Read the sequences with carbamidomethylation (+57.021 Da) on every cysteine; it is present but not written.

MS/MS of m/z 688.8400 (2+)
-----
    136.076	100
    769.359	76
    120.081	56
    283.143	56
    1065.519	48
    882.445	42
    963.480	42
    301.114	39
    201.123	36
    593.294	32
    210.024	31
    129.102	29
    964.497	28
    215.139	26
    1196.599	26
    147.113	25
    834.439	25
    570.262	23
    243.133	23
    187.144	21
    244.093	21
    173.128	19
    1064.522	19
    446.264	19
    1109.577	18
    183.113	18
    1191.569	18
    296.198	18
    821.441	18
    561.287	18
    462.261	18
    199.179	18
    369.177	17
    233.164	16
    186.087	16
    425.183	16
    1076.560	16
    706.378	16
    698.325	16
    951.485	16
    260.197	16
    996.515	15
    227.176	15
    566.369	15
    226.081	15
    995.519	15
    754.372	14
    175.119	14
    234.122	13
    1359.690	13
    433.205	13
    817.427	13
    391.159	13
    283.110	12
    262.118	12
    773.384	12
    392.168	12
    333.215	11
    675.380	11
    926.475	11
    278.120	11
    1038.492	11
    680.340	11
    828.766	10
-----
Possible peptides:
1. ANDLEQIMESVK - confident
PTMs: none
Bonds covered: 9 of 11
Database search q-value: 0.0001
Protein: Centrosomal protein of 70 kDa (CEP70, Q8NHQ1)
Protein positions: 112-123
Measured neutral mass: 1375.665 Da
Residues the ladder does not order: A1-N2, S10-V11
Ion assignments:
y1 147.113
y3 333.215
y4 462.261
y5 593.294
y6 706.378
y7 834.439
y8 963.480
y9 1076.560
b2 186.087
b3 301.114
y1-H2O 129.102
Probably co-isolated: VTLENFYSNLIAQHEER [z=3] - y1 175.119, b2 201.123, y3 433.205, y4 570.262, y5 698.325, y6 769.359, y7 882.445, y8 995.519, y10 1196.599

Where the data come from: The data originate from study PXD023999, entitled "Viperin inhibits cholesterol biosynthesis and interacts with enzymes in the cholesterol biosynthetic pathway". Taxon: Homo sapiens. Sample conditions: strain: HEK293T; material: cells; genotype: 3x-FLAG empty vector; treatment: anti-FLAG pull-down; extract: anti-FLAG immunoprecipitation. Protein digestion was performed with trypsin. Instrument and fragmentation method: Orbitrap Fusion, HCD.